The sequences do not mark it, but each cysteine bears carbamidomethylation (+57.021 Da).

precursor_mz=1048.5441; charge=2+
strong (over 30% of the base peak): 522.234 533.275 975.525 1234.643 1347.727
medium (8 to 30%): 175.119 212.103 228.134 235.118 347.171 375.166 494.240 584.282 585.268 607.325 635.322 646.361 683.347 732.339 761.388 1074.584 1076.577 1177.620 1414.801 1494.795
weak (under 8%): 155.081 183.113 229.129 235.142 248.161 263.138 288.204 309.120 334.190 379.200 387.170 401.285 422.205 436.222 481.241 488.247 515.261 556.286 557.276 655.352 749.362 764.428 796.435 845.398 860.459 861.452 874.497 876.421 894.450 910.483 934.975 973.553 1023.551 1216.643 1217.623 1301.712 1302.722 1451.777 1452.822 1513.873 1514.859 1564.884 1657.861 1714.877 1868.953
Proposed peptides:
1. LNPGGYFIGTTPNSFELIR (0.99)
Molecular formula: C97H146N24O28
Calculated mass: 2095.0738 Da
Precursor error: -0.1 ppm
Cleavages seen: 13 of 18
Residues the ladder does not order: L1-N2, P3-G4, P12-N13, S14-E16
Annotated peaks: 1234.643 = y11, 975.525 = y8, 1347.727 = y12, 522.234 = int. PGGYF, 1494.795 = y13, 375.166 = int. PGGY, 1177.620 = y10, 1076.577 = y9, 635.322 = int. PGGYFI, 212.103 = int. NP, 584.282 = b6-H2O, 585.268 = b6-NH3, 175.119 = y1, 732.339 = b7-NH3, 228.134 = b2, 288.204 = y2, 155.081 = int. PG, 401.285 = y3, 860.459 = y7-H2O, 1714.877 = y15, 934.975 = y17(2+), 422.205 = b5-NH3, 1217.623 = y11-NH3, 1868.953 = y17, 1657.861 = y14, 749.362 = b7, 764.428 = y6, 861.452 = y7-NH3, 481.241 = int. GYFI

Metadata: The sample under study is from Mus musculus. Experimental condition: material: whole brain lysate immunoprecipitate; treatment: control IgG IP; extract: gel plug in-gel tryptic digest. The enzyme used for digestion was trypsin. Analysis was carried out on Q Exactive Plus.